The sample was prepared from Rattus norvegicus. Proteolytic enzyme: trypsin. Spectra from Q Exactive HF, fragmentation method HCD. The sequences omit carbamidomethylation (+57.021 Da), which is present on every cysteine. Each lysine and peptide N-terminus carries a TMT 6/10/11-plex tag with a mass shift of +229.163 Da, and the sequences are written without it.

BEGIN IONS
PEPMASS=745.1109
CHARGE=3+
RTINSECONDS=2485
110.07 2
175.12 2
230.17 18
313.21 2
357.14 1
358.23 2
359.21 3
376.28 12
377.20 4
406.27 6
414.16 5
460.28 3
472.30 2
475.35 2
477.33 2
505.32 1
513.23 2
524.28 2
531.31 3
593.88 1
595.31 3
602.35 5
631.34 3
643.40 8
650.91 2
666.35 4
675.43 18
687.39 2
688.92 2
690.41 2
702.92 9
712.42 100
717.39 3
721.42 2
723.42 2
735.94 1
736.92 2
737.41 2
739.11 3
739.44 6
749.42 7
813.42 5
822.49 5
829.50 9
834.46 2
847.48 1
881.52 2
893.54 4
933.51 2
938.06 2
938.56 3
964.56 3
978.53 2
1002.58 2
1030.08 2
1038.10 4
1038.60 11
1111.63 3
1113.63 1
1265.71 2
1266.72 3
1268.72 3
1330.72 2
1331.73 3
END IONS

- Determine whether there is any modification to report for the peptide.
  Negative.

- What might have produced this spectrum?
  EISQFVNKPNLEK (99%)

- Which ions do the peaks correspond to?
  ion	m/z
intact tag	230.17
b1	359.21
y1	376.28
b2	472.30
y2	505.32
y6^2	593.88
y7^2	650.91
b4	687.39
b8^2	702.92
precursor-H2O^3	739.11
precursor-NH3^3	739.44
y5	829.50
b5	834.46
y11^2	881.52
b6	933.51
y12^2	938.06
y12^2 isotope	938.56
Likely interfering peptide: M[Oxidation]FAAFPTTK (2+), giving y2 477.33, b2 524.28, b3 595.31, b4 666.35, y4 675.43, b5 813.42, y5 822.49, y6 893.54, y7 964.56, y8 1111.63